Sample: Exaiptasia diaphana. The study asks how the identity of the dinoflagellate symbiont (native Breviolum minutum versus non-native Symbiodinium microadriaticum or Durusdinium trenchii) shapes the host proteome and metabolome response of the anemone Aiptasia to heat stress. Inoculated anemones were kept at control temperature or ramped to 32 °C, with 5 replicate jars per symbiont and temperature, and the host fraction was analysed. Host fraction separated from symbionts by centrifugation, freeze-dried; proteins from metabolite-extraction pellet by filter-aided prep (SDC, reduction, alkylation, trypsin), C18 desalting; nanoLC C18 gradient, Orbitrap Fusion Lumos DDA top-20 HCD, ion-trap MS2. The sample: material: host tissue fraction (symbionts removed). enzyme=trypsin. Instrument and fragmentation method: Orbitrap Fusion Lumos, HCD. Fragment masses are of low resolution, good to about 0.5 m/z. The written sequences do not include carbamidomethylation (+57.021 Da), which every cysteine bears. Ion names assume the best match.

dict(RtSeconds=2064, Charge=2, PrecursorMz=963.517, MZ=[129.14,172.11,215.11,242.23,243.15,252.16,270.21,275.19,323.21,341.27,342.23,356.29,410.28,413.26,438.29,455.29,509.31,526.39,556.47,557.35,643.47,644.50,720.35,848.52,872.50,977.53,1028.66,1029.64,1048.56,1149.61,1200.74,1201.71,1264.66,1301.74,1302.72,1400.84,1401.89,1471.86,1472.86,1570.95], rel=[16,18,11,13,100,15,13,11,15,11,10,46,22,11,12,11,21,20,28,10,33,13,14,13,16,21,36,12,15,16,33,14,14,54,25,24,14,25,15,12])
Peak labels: y2 +KK (275.19) | y5 +PAL (556.47) | y6 +S (643.47) | y8 +ND (872.50) | y10 +GV (1028.66) | y12 +GD (1200.74) | y13 +T (1301.74) | y14 +V (1400.84) | y15 +A (1471.86) | y16 +V (1570.95) | b2 +NG (172.11) | b3 +A (243.15) | b4 +I (356.29) | b5 +V (455.29) | b6 +A (526.39) | y1-H2O (129.14) | b5-NH3 (438.29) | b6-NH3 (509.31) | a3 (215.11) | y5 iso1 (557.35) | y6 iso1 (644.50) | y10 iso1 (1029.64) | y12 iso1 (1201.71) | y13 iso1 (1302.72) | y14 iso1 (1401.89) | y15 iso1 (1472.86)
Hits:
1. NGAIVAVTGDGVNDSPALKK [99%]
PTMs: none
Bonds covered: 12 of 19
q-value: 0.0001